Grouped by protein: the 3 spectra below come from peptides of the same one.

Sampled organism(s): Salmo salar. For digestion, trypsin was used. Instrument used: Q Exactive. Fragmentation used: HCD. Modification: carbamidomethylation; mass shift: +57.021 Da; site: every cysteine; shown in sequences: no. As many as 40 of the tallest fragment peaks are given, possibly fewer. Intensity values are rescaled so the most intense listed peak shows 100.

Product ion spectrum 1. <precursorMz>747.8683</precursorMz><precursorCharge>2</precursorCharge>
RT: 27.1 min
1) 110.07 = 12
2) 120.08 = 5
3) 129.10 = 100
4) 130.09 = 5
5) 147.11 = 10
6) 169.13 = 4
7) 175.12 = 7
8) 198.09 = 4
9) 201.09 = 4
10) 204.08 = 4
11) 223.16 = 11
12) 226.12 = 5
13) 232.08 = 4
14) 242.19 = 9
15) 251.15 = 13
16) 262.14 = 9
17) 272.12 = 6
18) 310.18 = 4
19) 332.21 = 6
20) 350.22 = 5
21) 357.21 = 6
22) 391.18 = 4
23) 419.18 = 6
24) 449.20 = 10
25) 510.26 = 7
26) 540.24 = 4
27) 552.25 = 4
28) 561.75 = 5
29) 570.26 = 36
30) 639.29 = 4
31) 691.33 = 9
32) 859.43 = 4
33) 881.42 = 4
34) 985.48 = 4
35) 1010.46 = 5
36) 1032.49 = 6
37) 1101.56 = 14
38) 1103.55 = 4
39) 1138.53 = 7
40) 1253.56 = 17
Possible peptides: {"LKDGAELEETFDK": "99%"}
Fragment ions: Imm-F = 120.08; y1-H2O = 129.10; y1-NH3 = 130.09; y1 = 147.11; b2 = 242.19; y2 = 262.14; b3 = 357.21; y4 = 510.26; y5 = 639.29; y12 2+ = 691.33; y7 = 881.42; b9 = 985.48; y8 = 1010.46; y10 = 1138.53; y11 = 1253.56

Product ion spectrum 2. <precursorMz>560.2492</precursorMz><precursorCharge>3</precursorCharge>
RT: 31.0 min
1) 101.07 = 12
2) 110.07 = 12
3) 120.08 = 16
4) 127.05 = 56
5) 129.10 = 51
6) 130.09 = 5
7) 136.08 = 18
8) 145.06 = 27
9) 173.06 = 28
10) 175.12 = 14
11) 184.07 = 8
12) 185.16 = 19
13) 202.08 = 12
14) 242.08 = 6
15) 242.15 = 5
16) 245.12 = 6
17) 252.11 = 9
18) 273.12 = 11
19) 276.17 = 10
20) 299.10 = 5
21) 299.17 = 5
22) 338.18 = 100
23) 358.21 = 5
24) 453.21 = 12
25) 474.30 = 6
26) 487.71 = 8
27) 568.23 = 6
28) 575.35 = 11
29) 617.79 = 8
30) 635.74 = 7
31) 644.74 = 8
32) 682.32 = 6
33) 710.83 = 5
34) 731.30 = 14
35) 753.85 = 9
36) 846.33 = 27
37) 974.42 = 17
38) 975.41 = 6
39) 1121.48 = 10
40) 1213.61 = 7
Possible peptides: {"GDSGGALFKDYDDYR": "99%"}
Fragment ions: Imm-F = 120.08; Imm-Y = 136.08; a2 = 145.06; b2 = 173.06; y1 = 175.12; int SGG-H2O = 184.07; int SGG = 202.08; b3-H2O = 242.08; int GAL = 242.15; int SGGA = 273.12; int FK = 276.17; b4-H2O = 299.10; int GGAL = 299.17; y2 = 338.18; y3 = 453.21; y7 2+ = 487.71; y4 = 568.23; y9 2+ = 617.79; y5 = 731.30; y13 2+ = 753.85; y6 = 846.33; y7 = 974.42; y8 = 1121.48

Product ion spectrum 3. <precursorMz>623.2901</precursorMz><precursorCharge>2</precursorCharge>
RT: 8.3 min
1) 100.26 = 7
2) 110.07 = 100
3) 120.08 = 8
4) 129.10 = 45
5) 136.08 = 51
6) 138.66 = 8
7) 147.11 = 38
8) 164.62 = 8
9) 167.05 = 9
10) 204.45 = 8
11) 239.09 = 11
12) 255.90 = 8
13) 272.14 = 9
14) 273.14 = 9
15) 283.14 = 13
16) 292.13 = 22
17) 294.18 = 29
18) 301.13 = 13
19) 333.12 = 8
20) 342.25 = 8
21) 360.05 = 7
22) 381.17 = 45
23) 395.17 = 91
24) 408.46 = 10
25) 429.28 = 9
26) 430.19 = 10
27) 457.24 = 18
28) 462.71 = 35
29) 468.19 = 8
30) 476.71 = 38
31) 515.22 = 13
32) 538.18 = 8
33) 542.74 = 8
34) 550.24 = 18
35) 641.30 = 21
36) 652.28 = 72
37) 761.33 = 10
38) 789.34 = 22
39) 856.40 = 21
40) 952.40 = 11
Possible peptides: {"RDNEHHYFK": "99%"}
Fragment ions: Imm-H = 110.07; Imm-F = 120.08; y1-H2O = 129.10; Imm-Y = 136.08; y1 = 147.11; b2 = 272.14; int HY-CO = 273.14; y2 = 294.18; int HY = 301.13; b6 2+ = 395.17; y3 = 457.24; b7-NH3 2+ = 468.19; b7 2+ = 476.71; b4 = 515.22; b8 2+ = 550.24; b5 = 652.28; b6 = 789.34; b7 = 952.40

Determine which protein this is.
C3/C5 convertase (LOC106602980, A0A1S3RH23).

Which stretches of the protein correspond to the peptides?
RDNEHHYFK (438-446), LKDGAELEETFDK (447-459), GDSGGALFKDYDDYR (695-709).

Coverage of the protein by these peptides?
Of 772 residues, they cover 37 (5%).